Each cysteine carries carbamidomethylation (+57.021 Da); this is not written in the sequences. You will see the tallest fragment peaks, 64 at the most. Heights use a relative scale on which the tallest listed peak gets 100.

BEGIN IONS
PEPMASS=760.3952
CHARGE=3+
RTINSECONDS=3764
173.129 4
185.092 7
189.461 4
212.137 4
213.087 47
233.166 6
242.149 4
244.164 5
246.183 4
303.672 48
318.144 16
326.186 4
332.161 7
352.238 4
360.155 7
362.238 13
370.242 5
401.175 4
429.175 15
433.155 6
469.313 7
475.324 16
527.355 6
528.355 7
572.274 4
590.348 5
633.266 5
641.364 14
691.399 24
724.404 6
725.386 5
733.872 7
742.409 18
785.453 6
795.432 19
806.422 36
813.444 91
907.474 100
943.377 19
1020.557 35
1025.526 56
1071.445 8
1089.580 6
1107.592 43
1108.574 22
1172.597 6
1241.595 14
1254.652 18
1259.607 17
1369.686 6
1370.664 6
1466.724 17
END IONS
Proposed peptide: KLQVGDTAPDFSLTDTDLSKK (99%)
Formula: C99H163N25O36
Calculated monoisotopic mass: 2278.1693 Da
Mass error: -2.4 ppm
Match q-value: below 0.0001
Source protein: Thiol peroxidase (tpx, Q8DUK3)
Location: 15-35
Order not shown by the fragments: K1-Q3, G5-D6, S19-K21
Matched peaks:
y3+	362.238
y4+	475.324
y5+	590.348
y6+	691.399
y7+	806.422
y8+	907.474
y9+	1020.557
y10+	1107.592
y11+	1254.652
y12+	1369.686
y13+	1466.724
y13++	733.872
b3+	370.242
b4+	469.313
b6+	641.364
b7+	742.409
b8+	813.444
b10+	1025.526
b11+	1172.597
b12+	1259.607
y10-H2O+	1089.580
b3-H2O+	352.238
b7-H2O+	724.404
b7-NH3+	725.386
b8-H2O+	795.432
a8+	785.453
PD-CO internal	185.092
PD internal	213.087
LQ internal	242.149
PDF internal	360.155
TDTD internal	433.155

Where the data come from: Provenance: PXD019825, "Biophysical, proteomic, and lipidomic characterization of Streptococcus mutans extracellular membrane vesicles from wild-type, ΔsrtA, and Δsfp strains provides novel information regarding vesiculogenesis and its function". Organism(s): Streptococcus mutans serotype C. Sample conditions: material: cytoplasmic membrane; medium: Terleckyj defined medium; genotype: wild type. Proteins were cut into peptides with trypsin. Acquired on Q Exactive HF.